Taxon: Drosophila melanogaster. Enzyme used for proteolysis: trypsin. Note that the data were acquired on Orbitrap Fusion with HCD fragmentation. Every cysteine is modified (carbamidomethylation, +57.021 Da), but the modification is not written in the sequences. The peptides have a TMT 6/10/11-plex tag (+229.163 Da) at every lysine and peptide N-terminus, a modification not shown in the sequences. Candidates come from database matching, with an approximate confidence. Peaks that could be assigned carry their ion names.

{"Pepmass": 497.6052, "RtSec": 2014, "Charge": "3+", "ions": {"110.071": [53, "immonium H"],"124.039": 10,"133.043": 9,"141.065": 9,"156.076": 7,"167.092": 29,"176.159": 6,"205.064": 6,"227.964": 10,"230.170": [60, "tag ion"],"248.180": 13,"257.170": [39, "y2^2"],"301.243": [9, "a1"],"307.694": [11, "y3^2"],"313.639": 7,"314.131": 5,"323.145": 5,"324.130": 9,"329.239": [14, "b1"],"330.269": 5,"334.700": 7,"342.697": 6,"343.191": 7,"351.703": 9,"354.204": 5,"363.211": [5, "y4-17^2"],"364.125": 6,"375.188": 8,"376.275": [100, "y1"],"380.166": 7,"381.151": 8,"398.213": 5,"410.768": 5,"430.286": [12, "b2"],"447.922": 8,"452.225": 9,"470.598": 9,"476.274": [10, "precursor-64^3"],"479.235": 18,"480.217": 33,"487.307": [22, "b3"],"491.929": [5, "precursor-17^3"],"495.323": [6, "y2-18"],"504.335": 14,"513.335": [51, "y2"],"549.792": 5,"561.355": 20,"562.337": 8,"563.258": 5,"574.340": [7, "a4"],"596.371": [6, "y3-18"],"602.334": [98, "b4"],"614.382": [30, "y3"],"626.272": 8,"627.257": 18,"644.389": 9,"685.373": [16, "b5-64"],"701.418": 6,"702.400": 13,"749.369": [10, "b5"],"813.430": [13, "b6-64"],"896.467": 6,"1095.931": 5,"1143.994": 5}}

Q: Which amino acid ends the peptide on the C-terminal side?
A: Lysine, K.

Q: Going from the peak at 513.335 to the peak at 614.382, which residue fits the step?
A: They sit 101.047 apart, and that matches threonine (T) (residue mass 101.048).

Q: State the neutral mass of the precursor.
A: 1489.794 Da, the result of (m/z minus 1.00728) times 3.

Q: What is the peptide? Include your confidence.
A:
1. VTGDM[Oxidation]QTHK: near certain

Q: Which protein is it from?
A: Adenylyl cyclase-associated protein (capt, Q9VPX6), residues 586 to 594.

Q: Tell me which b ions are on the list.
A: b1, b2, b3, b4 and b5.

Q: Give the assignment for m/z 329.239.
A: The peak at m/z 329.239 belongs to b1, i.e. the first residue (V), charge 1+.

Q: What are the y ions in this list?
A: y1, y2 and y3.